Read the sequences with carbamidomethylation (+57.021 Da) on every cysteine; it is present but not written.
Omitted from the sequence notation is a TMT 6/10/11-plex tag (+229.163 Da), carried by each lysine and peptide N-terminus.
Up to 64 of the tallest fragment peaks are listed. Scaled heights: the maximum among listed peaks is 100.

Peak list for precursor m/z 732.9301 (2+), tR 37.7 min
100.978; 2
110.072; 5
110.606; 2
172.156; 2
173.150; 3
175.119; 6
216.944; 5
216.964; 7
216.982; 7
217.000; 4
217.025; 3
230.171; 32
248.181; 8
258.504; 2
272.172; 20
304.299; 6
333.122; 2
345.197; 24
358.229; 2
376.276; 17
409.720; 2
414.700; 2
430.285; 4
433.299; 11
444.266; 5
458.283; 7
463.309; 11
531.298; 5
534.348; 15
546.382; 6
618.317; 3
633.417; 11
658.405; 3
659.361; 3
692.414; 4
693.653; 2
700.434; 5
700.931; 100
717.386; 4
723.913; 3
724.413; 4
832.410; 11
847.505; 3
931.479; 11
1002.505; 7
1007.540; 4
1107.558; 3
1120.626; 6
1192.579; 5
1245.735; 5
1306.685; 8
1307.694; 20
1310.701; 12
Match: DVSQM[Oxidation]LLGK
Confidence: near certain, 99%
PTMs: oxidation on M5
Error: +2.3 ppm
Explained intensity: 44%
Bonds covered: 7 of 8
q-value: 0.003
Measured neutral mass: 1463.846 Da
Assignments: {"230.171": "intact tag", "345.197": "b1", "376.276": "y1", "433.299": "y2", "444.266": "b2", "531.298": "b3", "546.382": "y3", "659.361": "b4", "700.931": "precursor-CH4SO^2", "724.413": "precursor-NH3^2"}

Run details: Sample: Rattus norvegicus. Proteolytic enzyme: trypsin. For these measurements the instrument was Q Exactive HF and fragmentation was done by HCD.